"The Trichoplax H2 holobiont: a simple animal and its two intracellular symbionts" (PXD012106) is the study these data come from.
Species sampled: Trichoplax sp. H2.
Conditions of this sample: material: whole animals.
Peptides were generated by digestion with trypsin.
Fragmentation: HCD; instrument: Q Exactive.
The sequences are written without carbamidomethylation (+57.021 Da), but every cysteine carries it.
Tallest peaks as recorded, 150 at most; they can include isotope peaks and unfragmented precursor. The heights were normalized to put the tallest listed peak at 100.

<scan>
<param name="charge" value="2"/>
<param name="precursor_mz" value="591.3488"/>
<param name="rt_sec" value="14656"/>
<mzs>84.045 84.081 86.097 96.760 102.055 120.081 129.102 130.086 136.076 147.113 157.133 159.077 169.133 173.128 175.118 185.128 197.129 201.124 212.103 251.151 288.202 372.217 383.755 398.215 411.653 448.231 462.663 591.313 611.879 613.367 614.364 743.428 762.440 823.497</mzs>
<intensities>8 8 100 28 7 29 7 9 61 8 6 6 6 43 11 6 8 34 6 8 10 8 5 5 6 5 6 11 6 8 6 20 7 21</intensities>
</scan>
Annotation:
175.12  y1
288.20  y2
613.37  y5
823.50  y7
201.12  b2
173.13  a2
157.13  LA-CO internal
159.08  AS internal
185.13  LA internal
86.10  immonium L/I
Likeliest peptide: SLASPIPIDIR
Confidence in the match: near certain
Could also be: none in contention
Mods: none; Chemical formula: C53H92N14O16; Mass error: +1.2 ppm; Explained intensity: 47%; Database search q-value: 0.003; Measured neutral mass: 1180.683 Da